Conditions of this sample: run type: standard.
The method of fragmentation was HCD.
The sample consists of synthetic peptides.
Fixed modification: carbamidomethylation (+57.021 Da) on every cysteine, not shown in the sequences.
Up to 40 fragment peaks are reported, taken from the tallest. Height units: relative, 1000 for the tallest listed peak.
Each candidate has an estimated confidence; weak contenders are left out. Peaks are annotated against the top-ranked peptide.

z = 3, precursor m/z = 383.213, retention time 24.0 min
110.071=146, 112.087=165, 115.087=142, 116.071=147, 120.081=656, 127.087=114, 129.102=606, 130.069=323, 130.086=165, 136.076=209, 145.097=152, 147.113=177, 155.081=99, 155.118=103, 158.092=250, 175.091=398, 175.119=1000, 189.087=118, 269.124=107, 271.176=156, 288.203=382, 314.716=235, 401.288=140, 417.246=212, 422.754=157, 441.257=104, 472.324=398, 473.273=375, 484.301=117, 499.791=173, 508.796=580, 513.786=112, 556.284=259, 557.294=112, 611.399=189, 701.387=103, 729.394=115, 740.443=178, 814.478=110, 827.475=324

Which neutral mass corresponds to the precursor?
The neutral mass is 1146.617 Da, from (m/z − 1.00728) × 3.

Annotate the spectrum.
175.119 y(1) +R
288.203 y(2) +L
401.288 y(3) +L
472.324 y(4) +A
314.716 y(5)(2+) +R
422.754 y(7)(2+) +SE
473.273 y(8)(2+) +T
508.796 y(9)(2+) +A
158.092 y(1)-17
271.176 y(2)-17
611.399 y(5)-17
740.443 y(6)-17
827.475 y(7)-17
499.791 y(9)-18(2+)
175.091 a(2)
189.087 internal-TS
112.087 imm. R-17

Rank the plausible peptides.
MATSERALLR
Assignment confidence: confident

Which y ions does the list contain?
y1, y2, y3, y4, y5, y7, y8 and y9.

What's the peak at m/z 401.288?
What appears at m/z 401.288 is y(3), namely the last 3 residues (LLR), charge 1+.